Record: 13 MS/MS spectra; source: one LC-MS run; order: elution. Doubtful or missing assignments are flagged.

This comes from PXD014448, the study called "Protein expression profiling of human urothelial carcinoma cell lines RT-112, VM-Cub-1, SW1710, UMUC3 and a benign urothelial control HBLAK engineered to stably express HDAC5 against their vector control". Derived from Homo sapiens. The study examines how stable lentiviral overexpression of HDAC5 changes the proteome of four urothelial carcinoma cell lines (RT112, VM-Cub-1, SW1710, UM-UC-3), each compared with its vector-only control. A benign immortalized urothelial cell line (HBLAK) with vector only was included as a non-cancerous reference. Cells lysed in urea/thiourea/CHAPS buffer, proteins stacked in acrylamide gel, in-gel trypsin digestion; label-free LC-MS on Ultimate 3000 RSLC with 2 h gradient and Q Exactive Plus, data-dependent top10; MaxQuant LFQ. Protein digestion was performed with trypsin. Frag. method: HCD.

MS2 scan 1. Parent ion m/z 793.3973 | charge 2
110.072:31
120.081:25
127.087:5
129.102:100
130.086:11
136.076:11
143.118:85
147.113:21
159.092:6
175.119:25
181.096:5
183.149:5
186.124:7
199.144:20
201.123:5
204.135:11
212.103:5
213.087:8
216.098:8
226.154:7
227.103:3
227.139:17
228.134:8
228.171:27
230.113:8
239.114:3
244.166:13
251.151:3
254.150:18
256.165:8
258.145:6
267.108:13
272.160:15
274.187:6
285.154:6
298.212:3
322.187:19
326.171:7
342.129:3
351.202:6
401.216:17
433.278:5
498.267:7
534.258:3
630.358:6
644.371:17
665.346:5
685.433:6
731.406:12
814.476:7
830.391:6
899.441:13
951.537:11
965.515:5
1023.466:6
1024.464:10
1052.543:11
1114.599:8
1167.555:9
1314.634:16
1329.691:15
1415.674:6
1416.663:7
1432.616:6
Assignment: [Carbamidomethyl]-LTFDSSFSPNTGKK
How sure: very likely
Modified residues: carbamidomethylation on the N-terminus | Order not shown by the fragments: S6-F7, P9-N10, T11-K13
Marked peaks:
120.081	imm(F)
129.102	y1-18
130.086	y1-17
143.118	a1
147.113	y1
244.166	a2
254.150	b2-18
272.160	b2
401.216	b3-18
433.278	y4
498.267	internal PNTGK
534.258	b4
644.371	y6
731.406	y7
965.515	y9
1052.543	y10
1167.555	y11
1314.634	y12
1415.674	y13

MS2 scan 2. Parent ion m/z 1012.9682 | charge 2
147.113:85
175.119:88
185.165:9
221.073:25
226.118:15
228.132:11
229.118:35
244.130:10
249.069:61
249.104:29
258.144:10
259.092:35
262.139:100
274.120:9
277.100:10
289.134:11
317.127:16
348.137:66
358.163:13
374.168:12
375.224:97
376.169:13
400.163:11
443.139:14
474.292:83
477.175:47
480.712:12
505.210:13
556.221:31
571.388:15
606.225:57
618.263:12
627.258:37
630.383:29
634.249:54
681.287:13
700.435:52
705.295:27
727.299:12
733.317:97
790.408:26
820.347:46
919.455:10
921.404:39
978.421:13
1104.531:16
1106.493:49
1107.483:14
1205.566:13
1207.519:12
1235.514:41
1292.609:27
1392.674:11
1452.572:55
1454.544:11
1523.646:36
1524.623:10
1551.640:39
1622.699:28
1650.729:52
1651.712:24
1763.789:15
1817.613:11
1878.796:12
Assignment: unassigned

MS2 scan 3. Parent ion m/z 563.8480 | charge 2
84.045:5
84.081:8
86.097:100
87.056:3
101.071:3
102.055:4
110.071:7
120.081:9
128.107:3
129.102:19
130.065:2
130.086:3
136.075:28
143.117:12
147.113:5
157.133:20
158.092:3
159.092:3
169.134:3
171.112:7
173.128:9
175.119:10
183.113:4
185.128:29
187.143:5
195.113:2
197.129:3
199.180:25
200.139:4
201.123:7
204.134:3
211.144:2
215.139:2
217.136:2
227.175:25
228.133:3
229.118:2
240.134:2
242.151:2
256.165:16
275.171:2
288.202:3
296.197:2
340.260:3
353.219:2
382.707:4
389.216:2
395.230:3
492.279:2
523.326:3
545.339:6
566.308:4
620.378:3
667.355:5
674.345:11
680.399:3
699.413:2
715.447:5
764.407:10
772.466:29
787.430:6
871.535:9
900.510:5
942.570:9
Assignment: ILLLGLDNAGK
How sure: very likely
Modified residues: none | Order not shown by the fragments: G5-D7
Marked peaks:
84.081	imm(K-17)
86.097	imm(L/I)
87.056	imm(N)
129.102	y1-18
130.086	y1-17
147.113	y1
199.180	a2
204.134	y2
227.175	b2
275.171	y3
340.260	b3
389.216	y4
674.345	y7
787.430	y8
900.510	y9

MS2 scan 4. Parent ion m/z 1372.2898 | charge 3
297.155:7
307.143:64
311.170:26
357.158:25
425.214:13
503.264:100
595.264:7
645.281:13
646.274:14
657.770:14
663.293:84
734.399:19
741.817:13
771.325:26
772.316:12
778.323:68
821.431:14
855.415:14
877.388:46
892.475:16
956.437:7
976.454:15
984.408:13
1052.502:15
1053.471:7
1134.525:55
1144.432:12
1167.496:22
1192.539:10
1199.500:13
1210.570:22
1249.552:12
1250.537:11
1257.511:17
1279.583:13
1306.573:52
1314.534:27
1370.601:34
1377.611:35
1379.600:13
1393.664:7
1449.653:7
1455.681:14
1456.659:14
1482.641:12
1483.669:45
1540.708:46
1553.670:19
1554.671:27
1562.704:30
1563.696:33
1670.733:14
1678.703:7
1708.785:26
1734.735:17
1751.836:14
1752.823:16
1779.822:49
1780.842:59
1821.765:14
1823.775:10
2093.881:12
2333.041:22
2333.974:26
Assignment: MSQGDSNPAAIPHAAEDIQGDDRWM[Oxidation]SQHNRFVLDC[Carbamidomethyl]K isolated at M+2
How sure: long shot
Also possible: M[Oxidation]SQGDSNPAAIPHAAEDIQGDDRWMSQHNRFVLDC[Carbamidomethyl]K isolated at M+2 [long shot]
The fragments leave the site open.
Marked peaks (first sequence):
307.143	y2
645.281	b13-17(2+)
1053.471	b21(2+)
1306.573	b13
1377.611	b14

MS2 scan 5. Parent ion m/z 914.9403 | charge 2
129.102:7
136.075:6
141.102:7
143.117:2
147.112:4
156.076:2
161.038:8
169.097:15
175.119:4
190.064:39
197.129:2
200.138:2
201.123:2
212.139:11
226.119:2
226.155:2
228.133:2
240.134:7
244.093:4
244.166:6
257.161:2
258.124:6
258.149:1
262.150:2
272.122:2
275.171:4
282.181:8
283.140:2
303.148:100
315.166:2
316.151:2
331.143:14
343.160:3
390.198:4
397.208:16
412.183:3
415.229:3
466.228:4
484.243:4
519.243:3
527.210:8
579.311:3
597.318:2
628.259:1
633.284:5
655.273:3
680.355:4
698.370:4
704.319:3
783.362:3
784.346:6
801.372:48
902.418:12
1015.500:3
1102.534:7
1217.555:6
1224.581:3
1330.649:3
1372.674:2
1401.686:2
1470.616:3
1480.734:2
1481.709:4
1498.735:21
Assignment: [Carbamidomethyl]-C[Carbamidomethyl]IPALDSLTPANEDQK
How sure: toss-up
Marked peaks:
129.102	y1-18
141.102	internal PA-28
147.112	y1
169.097	internal PA
190.064	a1
201.123	internal SL
244.093	internal NE
257.161	y2-18
275.171	y2
282.181	internal IPA
283.140	internal PAN
303.148	a2
316.151	internal LDS
331.143	b2
390.198	y3
397.208	internal PALD
412.183	internal PANE
519.243	y4
527.210	internal PANED
633.284	y5
704.319	y6
783.362	y7-18
784.346	y7-17
801.372	y7
902.418	y8
1015.500	y9
1102.534	y10
1217.555	y11
1330.649	y12
1401.686	y13
1480.734	y14-18
1481.709	y14-17
1498.735	y14

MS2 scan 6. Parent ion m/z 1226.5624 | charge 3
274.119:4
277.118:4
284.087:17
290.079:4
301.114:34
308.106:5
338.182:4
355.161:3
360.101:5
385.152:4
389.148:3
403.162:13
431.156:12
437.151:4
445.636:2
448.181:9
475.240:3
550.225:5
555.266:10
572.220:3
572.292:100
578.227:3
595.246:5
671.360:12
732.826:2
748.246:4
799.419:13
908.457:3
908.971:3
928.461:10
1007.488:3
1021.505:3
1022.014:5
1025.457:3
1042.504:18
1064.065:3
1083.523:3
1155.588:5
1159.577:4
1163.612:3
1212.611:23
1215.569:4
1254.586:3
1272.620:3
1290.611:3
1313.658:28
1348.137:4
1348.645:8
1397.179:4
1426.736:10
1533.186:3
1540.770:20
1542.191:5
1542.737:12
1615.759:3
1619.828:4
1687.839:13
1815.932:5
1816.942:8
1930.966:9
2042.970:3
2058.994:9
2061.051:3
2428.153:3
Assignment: GNEFFC[Carbamidomethyl]EVDEDYIQ[Deamidated]DKFNLTGLNEQVPHYR
How sure: long shot
Also possible: GNEFFC[Carbamidomethyl]EVDEDYIQDKFNLTGLNEQVPHYR isolated at M+1 [long shot]; GNEFFC[Carbamidomethyl]EVDEDYIQDKFN[Deamidated]LTGLNEQVPHYR [long shot]
Marked peaks (first sequence):
277.118	internal EF
284.087	b3-17
290.079	internal C[Carbamidomethyl]E
301.114	b3
308.106	internal FC[Carbamidomethyl]
338.182	y2
360.101	internal DED
389.148	internal C[Carbamidomethyl]EV
431.156	b4-17
437.151	internal FC[Carbamidomethyl]E
448.181	b4
475.240	y3
555.266	y4-17
572.292	y4
578.227	b5-17
595.246	b5
671.360	y5
799.419	y6
928.461	y7
1021.505	y17-18(2+)
1022.014	y17-18(2+) isotope
1042.504	y8
1155.588	y9
1159.577	y19-18(2+)
1212.611	y10
1290.611	y21(2+)
1313.658	y11
1348.137	y22(2+)
1348.645	y22(2+) isotope
1426.736	y12
1533.186	y25-18(2+)
1540.770	y13
1542.191	y25(2+)
1615.759	y26(2+)
1687.839	y14
1815.932	y15
1816.942	y15 isotope
1930.966	y16
2042.970	y17-17

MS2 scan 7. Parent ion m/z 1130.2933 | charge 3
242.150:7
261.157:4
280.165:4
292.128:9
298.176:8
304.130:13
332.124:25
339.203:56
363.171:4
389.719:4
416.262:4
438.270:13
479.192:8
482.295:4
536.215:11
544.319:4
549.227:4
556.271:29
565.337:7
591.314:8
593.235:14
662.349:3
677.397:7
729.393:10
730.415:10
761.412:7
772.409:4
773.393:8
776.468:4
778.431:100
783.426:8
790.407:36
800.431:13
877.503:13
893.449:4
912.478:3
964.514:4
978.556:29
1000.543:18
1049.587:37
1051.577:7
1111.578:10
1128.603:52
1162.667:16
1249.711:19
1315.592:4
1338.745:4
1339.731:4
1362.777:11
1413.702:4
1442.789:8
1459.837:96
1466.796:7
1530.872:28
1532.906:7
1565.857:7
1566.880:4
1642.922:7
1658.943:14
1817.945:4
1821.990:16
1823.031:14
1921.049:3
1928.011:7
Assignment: KLFSDAQPLQPLQVYQAPLSLATVPHQALGR isolated at M+2
How sure: near certain
Modified residues: none | Order not shown by the fragments: K1-D5, P8-L9, P11-L12, P25-H26, A28-R31
Marked peaks:
242.150	internal LQ
261.157	internal LF
280.165	internal PLS-18
292.128	internal YQ
298.176	internal PLS
339.203	internal QPL
389.719	y7(2+)
416.262	y4
438.270	internal PLQV
482.295	internal PLSLA
544.319	y5
591.314	b5
662.349	b6
677.397	internal PLQPLQ
729.393	internal PLQVYQ
730.415	y14(2+)
761.412	y7-17
772.409	b7-18
773.393	b7-17
778.431	y7
783.426	b14(2+)
790.407	b7
877.503	y8
964.514	b17(2+)
978.556	y9
1000.543	b9
1049.587	y10
1111.578	b10-17
1128.603	b10
1162.667	y11
1249.711	y12
1338.745	b12
1362.777	y13
1442.789	y14-17
1459.837	y14
1466.796	b13
1530.872	y15
1565.857	b14
1658.943	y16
1821.990	y17
1921.049	y18
1928.011	b17

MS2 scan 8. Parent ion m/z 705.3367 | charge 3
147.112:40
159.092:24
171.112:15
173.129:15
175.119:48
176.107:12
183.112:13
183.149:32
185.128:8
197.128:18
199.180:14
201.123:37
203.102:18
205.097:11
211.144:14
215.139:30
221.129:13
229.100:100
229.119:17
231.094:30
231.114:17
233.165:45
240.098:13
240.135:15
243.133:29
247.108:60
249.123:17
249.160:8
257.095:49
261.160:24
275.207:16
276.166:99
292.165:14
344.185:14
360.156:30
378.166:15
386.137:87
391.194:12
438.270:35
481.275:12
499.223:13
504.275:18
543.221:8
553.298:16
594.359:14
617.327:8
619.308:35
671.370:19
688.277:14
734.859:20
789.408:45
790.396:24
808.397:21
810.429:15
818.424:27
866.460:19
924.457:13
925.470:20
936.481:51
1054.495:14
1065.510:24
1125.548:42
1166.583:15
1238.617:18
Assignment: DGPC[Carbamidomethyl]IYNNLEFGIDLDTR isolated at M+2
How sure: very likely
Modified residues: carbamidomethylation on C4 | Order not shown by the fragments: D1-I5, Y6-L9, G12-I13
Marked peaks:
175.119	y1
276.166	y2
391.194	y3
504.275	y4
543.221	b5
619.308	y5
688.277	b6-18
789.408	y7
936.481	y8
1065.510	y9

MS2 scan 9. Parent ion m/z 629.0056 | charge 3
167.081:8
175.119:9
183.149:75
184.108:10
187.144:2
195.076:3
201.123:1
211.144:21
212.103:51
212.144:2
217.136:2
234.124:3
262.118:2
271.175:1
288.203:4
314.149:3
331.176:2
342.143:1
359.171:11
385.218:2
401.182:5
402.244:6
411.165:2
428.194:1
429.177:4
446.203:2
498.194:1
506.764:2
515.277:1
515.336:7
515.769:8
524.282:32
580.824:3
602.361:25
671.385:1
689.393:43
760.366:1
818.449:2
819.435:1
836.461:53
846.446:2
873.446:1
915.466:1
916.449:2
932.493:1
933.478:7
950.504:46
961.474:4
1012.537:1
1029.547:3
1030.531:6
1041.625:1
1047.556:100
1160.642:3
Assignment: none found

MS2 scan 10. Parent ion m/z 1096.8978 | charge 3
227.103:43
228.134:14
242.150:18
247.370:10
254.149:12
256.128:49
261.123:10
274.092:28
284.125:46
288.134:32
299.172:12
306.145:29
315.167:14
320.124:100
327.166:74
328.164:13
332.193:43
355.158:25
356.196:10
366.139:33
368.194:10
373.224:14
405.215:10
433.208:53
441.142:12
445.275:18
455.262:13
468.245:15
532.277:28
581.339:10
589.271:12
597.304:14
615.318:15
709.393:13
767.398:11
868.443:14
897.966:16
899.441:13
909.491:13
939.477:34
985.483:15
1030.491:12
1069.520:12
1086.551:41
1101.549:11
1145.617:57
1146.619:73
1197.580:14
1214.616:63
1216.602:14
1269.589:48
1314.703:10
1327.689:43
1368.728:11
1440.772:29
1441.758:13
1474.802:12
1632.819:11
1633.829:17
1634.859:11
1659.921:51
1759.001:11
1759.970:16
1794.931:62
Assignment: FGTLVNLQVAYNGDPEGALIQFATYEEAKK isolated at M+2
How sure: likely
Also possible: FGTLVNLQVAYN[Deamidated]GDPEGALIQFATYEEAKK isolated at M+1 [long shot]
A deamidated peptide is hard to tell from a heavier isotope of the unmodified one.
Marked peaks (first sequence):
242.150	internal GAL
284.125	internal PEG
288.134	b3-18
299.172	internal QVA
306.145	b3
356.196	internal NLQ
455.262	internal VNLQ
468.245	internal PEGAL
615.318	b6-17
767.398	y6
868.443	y7
897.966	y16(2+)
939.477	y8
1069.520	y9-17
1086.551	y9
1197.580	y10-17
1214.616	y10
1327.689	y11
1440.772	y12
1794.931	y16

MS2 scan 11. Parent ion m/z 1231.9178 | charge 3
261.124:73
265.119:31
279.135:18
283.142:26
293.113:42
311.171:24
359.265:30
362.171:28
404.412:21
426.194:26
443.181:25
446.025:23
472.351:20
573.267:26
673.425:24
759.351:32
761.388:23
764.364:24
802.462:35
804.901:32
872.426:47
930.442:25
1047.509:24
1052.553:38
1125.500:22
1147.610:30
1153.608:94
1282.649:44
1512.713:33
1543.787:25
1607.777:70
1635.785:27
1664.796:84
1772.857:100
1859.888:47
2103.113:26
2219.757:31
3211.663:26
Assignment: QSLFNWLWYETTTYSPYTEETSYENSLLVK isolated at M+1
How sure: likely
Also possible: QSLFN[Deamidated]WLWYETTTYSPYTEETSYENSLLVK [long shot]
A deamidated peptide is hard to tell from a heavier isotope of the unmodified one.
Marked peaks (first sequence):
261.124	internal PY
265.119	internal TY
293.113	internal YE
311.171	b3-18
359.265	y3
362.171	internal PYT
472.351	y4
573.267	b5-17
673.425	y6
759.351	b6-17
802.462	y7
872.426	b7-17
930.442	y16(2+)
1052.553	y9
1153.608	y10
1282.649	y11
1512.713	y13
1772.857	y15
1859.888	y16

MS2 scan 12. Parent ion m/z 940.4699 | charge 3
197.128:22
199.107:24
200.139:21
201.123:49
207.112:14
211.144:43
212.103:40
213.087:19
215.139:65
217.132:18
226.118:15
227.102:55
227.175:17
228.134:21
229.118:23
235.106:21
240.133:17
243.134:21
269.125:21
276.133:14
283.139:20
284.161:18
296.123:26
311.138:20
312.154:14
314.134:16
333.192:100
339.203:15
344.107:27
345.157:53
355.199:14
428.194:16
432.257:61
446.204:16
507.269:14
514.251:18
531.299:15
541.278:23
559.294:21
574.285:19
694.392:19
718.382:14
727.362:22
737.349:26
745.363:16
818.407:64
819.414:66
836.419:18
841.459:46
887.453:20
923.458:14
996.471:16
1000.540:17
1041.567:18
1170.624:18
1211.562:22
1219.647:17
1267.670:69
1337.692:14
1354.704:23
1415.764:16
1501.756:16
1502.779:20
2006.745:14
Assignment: TLC[Carbamidomethyl]ALWQGSQTAFSPESLFYVVWK isolated at M+1
How sure: very likely
Modified residues: carbamidomethylation on C3 | Order not shown by the fragments: T1-L2, C3-A4, Q7-A12, S17-L18, Y20-V21, W23-K24
Marked peaks:
197.128	b2-18
215.139	b2
296.123	internal SPE-18
314.134	internal SPE
333.192	y2
345.157	internal LC[Carbamidomethyl]A
428.194	b4-18
432.257	y3
446.204	b4
531.299	a5
541.278	b5-18
559.294	b5
574.285	internal PESLF
694.392	y5
727.362	b6-18
737.349	internal PESLFY
745.363	b6
841.459	y6
1041.567	y8
1170.624	y9
1267.670	y10
1337.692	y11-17
1354.704	y11
1501.756	y12

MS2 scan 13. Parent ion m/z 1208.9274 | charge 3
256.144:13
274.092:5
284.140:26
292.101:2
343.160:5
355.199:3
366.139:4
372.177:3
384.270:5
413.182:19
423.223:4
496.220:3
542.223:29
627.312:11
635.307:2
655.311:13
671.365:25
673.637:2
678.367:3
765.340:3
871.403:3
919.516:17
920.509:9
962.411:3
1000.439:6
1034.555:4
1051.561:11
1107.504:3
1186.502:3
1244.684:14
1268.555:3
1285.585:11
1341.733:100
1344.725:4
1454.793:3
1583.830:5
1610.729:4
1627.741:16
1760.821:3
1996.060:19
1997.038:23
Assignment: NVEPEKNESWEWVPWEELPPLDQLFWGLR isolated at M+2
How sure: very likely
Modified residues: none | Order not shown by the fragments: N1-E3, P4-V13, P14-E16, P20-L21, Q23-L24, F25-R29
Marked peaks:
256.144	internal PW-28
284.140	internal PW
343.160	b3
355.199	internal PEK
372.177	internal EEL
413.182	internal PWE
423.223	internal PPLD
542.223	internal PWEE
655.311	internal PWEEL
671.365	y11(2+)
678.367	y5
919.516	y7
1034.555	y8
1244.684	y10
1341.733	y11
1454.793	y12
1583.830	y13
1610.729	b13-17
1627.741	b13
1996.060	y16